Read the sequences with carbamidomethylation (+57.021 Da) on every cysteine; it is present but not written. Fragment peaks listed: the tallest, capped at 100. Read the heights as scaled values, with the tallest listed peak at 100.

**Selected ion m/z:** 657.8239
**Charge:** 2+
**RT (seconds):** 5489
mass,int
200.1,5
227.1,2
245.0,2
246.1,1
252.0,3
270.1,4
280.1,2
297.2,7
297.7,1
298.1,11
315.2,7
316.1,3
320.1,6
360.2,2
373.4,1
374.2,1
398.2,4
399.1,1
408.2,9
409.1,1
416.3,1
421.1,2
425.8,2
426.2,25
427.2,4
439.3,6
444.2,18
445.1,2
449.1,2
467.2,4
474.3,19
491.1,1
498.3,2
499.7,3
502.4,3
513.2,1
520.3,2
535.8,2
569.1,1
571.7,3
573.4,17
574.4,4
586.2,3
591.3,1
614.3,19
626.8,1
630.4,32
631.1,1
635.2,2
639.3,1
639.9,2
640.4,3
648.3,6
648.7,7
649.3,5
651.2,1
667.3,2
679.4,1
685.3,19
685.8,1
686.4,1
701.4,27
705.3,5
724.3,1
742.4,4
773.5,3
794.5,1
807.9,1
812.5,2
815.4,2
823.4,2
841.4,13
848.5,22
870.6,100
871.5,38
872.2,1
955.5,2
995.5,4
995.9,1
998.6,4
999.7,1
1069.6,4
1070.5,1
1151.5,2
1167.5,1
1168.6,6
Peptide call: GDFFFAGVNNVK (confidence 99%)
Elemental formula: C62H87N15O17 | Error: -5.5 ppm | Taxon: Prymnesium parvum | Residues whose order the peaks leave open: G1-F3
Fragment matches:
m/z 320.1: b3
m/z 360.2: y3
m/z 439.3: a4
m/z 467.2: b4
m/z 474.3: y4
m/z 498.3: y9++
m/z 573.4: y5
m/z 574.4: y5 M+1
m/z 586.2: a5
m/z 614.3: b5
m/z 630.4: y6
m/z 667.3: b6-H2O
m/z 685.3: b6
m/z 701.4: y7
m/z 742.4: b7
m/z 823.4: b8-H2O
m/z 841.4: b8
m/z 848.5: y8
m/z 955.5: b9
m/z 995.5: y9
m/z 1069.6: b10
m/z 1070.5: b10 M+1
m/z 1151.5: b11-NH3
m/z 1168.6: b11

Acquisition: The biological material was derived from Prymnesium parvum. Conditions of this sample: strain: 12B1; material: lyophilized cell pellet; extract: tryptic peptides (urea/SDS lysate). Enzyme: trypsin. The measurements used Orbitrap Fusion as the mass spectrometer and CID for fragmentation. MS2 resolution: low (0.5 m/z tolerance).